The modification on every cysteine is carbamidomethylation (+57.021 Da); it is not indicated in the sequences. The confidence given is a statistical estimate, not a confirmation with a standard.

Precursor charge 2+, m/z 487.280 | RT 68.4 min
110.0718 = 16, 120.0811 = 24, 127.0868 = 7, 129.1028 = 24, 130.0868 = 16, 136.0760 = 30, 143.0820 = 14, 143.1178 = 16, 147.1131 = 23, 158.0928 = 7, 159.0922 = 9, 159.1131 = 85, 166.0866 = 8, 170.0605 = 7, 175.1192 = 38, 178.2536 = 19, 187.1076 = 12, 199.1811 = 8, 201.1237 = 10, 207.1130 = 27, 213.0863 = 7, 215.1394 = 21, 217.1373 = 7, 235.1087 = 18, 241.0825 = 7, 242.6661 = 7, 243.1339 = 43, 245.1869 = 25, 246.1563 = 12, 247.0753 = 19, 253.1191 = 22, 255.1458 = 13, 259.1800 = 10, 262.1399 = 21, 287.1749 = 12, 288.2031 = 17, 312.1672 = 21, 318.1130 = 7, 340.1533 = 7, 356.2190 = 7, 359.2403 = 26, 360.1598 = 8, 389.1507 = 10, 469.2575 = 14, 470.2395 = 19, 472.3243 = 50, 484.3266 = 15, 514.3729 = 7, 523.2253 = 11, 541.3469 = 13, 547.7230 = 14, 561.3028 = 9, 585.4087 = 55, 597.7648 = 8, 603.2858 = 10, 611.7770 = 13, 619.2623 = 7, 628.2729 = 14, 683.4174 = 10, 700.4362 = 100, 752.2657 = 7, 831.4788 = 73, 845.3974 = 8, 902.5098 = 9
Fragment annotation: {"y6": 700.4362, "y7": 831.4788, "y5": 585.4087, "y4": 472.3243, "y1": 175.1192, "y3": 359.2403, "b2": 143.0820, "y2": 246.1563, "b4": 389.1507, "y8": 902.5098, "int(MDL)": 360.1598, "y1-NH3": 158.0928, "int(AMD)": 318.1130}
Top hit: AAMDLILAR
Match probability: 99%
Modifications: none; Elemental formula: C42H76N12O12S; Calculated mass: 972.5426 Da; Intensity explained: 34%; Bond coverage: 8 of 8; Precursor neutral mass: 972.545 Da

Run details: The sample derives from Moorella thermoacetica ATCC 39073. Sample details: strain: ATCC 39073. Protease: trypsin. Instrument: Orbitrap Fusion Lumos; fragmentation: HCD.